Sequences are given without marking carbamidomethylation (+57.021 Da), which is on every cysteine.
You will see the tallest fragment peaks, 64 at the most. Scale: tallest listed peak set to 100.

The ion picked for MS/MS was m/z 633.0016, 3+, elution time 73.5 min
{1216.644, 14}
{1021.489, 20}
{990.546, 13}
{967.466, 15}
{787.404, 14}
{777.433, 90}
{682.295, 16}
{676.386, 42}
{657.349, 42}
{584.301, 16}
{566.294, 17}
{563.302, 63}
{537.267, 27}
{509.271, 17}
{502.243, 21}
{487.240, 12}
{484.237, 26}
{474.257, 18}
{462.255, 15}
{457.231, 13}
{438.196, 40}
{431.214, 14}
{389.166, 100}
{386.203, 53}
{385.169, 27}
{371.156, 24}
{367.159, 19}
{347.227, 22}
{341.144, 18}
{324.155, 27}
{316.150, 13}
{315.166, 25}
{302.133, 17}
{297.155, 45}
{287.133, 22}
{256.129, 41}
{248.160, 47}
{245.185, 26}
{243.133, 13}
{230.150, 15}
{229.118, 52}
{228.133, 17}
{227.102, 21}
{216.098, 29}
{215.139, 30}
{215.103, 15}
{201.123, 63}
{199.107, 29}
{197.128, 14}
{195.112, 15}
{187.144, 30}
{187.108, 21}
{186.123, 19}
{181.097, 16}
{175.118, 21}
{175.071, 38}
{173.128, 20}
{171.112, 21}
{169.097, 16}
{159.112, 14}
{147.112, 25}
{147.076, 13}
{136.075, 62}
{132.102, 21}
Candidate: VSQAPTPPENVTITDVTK
P(correct): 99%
Chemical formula: C82H137N21O30
From protein: Titin isoform X1 (ttn.1, A0AC58GHJ4)
Measured neutral mass: 1895.983 Da
Ions assigned:
- 777.433: y7
- 563.302: y5
- 386.203: b4
- 248.160: y2
- 297.155: b3-H2O
- 676.386: y6
- 657.349: y12^2+
- 438.196: int(PPEN)
- 324.155: int(PPE)
- 537.267: int(PPENV)
- 147.112: y1
- 315.166: b3
- 287.133: int(SQA)
- 347.227: y3
- 187.108: b2
- 1021.489: b10
- 341.144: int(PEN)
- 566.294: b6-H2O
- 169.097: b2-H2O
- 584.301: b6
- 230.150: y2-H2O
- 462.255: y4
- 159.112: a2
- 1216.644: y11
- 431.214: int(TITD)
- 990.546: y9
- 316.150: int(TDV)

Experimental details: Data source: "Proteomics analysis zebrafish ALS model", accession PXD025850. Species sampled: Danio rerio. The sample: material: whole larvae; time: 6 days post fertilization. The enzyme used for digestion was trypsin. Acquisition was done on Q Exactive.